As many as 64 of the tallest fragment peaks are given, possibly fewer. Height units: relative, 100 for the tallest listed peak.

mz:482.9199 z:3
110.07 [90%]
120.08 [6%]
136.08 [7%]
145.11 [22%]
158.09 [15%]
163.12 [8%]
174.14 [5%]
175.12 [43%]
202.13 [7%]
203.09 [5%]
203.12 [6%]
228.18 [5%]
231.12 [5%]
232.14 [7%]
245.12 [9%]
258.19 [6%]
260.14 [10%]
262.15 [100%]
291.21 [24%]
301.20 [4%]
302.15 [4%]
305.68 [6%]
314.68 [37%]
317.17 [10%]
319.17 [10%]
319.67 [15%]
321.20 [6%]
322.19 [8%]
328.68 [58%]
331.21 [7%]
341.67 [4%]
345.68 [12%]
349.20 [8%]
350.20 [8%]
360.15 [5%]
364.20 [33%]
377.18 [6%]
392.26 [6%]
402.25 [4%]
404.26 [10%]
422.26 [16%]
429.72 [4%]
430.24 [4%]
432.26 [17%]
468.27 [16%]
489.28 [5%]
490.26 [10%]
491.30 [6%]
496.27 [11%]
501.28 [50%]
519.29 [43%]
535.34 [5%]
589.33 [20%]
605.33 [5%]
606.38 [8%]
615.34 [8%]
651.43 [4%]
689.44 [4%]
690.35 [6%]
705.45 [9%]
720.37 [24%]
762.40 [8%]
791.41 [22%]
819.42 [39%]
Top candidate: [iTRAQ4plex]-SSLSHAMVIDSR (near certain, 99%)
PTMs: an iTRAQ 4-plex tag on the N-terminus
Formula: C57[13C]3H103N18[15N]O20S
Precursor error: -2.7 ppm
Cleavages seen: 11 of 11
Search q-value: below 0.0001
From protein: Sorting and assembly machinery component 50 homolog (Samm50, Q8BGH2)
Protein positions: 256-267
Species: Mus musculus
Neutral mass: 1445.738 Da
Order taken from the database: none
Interpreted peaks: [(110.07, "H immonium"), (145.11, "whole tag"), (158.09, "y1-17"), (175.12, "y1"), (203.09, "int. AM"), (203.12, "int. MV-28"), (231.12, "int. MV"), (232.14, "b1"), (245.12, "y2-17"), (262.15, "y2"), (302.15, "int. AMV"), (319.17, "b2"), (319.67, "b5-18^2"), (328.68, "b5^2"), (360.15, "y3-17"), (364.20, "b6^2"), (377.18, "y3"), (404.26, "a3"), (429.72, "b7^2"), (432.26, "b3"), (490.26, "y4"), (491.30, "a4"), (501.28, "b4-18"), (519.29, "b4"), (589.33, "y5"), (720.37, "y6"), (791.41, "y7")]

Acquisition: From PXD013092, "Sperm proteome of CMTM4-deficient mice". The sample comes from Mus musculus. The sample: material: sperm; itraq mix: Cmtm4 knockout and wild type. The protein sample was treated with trypsin for digestion. The measurements were made on Q Exactive.